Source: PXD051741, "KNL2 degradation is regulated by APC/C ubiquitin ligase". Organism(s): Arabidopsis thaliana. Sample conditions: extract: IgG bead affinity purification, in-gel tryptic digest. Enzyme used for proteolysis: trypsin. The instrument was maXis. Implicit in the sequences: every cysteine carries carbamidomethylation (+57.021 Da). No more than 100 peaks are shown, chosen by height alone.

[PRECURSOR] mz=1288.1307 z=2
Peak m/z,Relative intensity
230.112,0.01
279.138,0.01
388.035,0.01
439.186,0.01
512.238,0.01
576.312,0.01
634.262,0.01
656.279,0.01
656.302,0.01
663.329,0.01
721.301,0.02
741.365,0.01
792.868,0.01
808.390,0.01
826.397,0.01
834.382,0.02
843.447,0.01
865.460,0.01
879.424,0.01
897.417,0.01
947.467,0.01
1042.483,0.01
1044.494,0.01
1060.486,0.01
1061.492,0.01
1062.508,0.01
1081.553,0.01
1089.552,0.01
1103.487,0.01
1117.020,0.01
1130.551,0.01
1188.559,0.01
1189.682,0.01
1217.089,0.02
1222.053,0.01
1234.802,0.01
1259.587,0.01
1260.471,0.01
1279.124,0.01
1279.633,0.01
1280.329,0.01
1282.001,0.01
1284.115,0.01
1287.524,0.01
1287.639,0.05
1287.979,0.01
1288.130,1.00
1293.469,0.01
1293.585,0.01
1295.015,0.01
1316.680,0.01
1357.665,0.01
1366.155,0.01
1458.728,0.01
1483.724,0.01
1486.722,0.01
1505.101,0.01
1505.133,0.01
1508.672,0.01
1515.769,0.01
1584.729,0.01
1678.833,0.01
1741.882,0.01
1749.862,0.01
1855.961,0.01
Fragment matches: 634.262 (y6), 721.301 (y7 +S), 834.382 (y8 +L), 947.467 (y9 +I), 1089.552 (y11 +AA), 1316.680 (y13 +VQ), 1458.728 (y15 +AA), 1515.769 (y16 +G), 1678.833 (y17 +Y), 1749.862 (y18 +A), 656.279 (b6), 826.397 (b8 +AV), 897.417 (b9 +A), 1060.486 (b10 +Y), 1188.559 (b12 +GA), 1259.587 (b13 +A), 1486.722 (b15 +VQ), 1741.882 (b18 +AAI), 808.390 (b8-H2O), 879.424 (b9-H2O), 1042.483 (b10-H2O), 1279.124 (parent-H2O^2+), 1288.130 (parent^2+), 512.238 (int. PDEAV), 1061.492 (b10 iso1), 1279.633 (parent-H2O^2+ iso1)
Plausible peptides:
1. SINPDEAVAYGAAVQAAILSGEGN[Deamidated]EK - 75%
2. other - 25%
Measured neutral mass: 2574.247 Da